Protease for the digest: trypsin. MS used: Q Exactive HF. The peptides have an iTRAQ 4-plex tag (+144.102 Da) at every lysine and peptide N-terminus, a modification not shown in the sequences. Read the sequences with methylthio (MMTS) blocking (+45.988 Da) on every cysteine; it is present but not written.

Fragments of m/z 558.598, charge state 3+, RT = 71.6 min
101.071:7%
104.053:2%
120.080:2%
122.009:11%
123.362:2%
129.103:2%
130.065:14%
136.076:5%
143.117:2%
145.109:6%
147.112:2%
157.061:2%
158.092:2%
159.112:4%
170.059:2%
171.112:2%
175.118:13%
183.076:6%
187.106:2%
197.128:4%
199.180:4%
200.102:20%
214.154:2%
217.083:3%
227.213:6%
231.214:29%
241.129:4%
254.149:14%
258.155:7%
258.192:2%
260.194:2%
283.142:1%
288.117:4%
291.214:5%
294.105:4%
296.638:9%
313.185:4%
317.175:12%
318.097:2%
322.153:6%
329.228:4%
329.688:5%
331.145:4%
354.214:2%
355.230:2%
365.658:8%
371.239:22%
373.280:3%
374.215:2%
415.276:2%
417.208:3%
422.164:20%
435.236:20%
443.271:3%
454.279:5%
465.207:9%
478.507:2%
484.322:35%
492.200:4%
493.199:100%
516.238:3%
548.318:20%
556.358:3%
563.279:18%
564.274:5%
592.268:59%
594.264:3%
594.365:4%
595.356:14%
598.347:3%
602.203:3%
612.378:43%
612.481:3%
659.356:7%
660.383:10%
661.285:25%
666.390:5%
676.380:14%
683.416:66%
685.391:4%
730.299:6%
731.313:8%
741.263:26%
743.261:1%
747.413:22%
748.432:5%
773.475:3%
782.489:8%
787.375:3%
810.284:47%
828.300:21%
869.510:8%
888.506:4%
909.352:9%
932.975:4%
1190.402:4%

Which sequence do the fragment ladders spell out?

The precursor m/z of 558.598 at charge 3+ translates to a neutral mass of 1672.772 Da.

The y-ion series, read from the C-terminus, with a start of 19.018 (water plus a proton):
y1 175.118: +156.100 = R
y2 322.153: +147.035 = M(+15.99)
y3 435.236: +113.083 = L/I
y4 548.318: +113.082 = L/I
y5 676.380: +128.062 = Q
y6 747.413: +71.033 = A
MH+ exceeds the last y ion by 926.37, corresponding to unidentified residues

b fragments, read from the N-terminus, starting with one proton (1.007):
b1 294.105: +293.098 = C(+45.99) with the terminal +144.10
b2 422.164: +128.059 = Q
b3 493.199: +71.035 = A
b4 592.268: +99.069 = V
b5 741.263: +148.995 = C(+45.99)
b6 828.300: +87.037 = S

Across the two ladders, b 828.300 to the complement of y 747.413: 99.07 = V

Record: peptide CQAVCSVAQIIM(+15.99)R, matched; mass 1672.771 Da, calculated. Telling L from I takes more than these masses.

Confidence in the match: 99%
Peaks accounted for:
* 493.199 = b3
* 683.416 = y6-CH4SO
* 592.268 = b4
* 810.284 = b6-H2O
* 612.378 = y5-CH4SO
* 484.322 = y4-CH4SO
* 741.263 = b5
* 371.239 = y3-CH4SO
* 747.413 = y6
* 828.300 = b6
* 548.318 = y4
* 200.102 = internal QA
* 422.164 = b2
* 435.236 = y3
* 676.380 = y5
* 175.118 = y1
* 465.207 = a3
* 909.352 = b7-H2O
* 782.489 = y7-CH4SO
* 101.071 = immonium Q
* 659.356 = y5-NH3
* 258.155 = y2-CH4SO
* 145.109 = tag ion
* 322.153 = y2
* 564.274 = a4
* 159.112 = internal SV-CO
* 313.185 = internal AQI
* 294.105 = b1
* 187.106 = internal SV
* 143.117 = internal AV-CO
* 374.215 = y6^2
* 104.053 = immonium M
* 355.230 = internal QII
* 158.092 = y1-NH3
* 171.112 = internal AV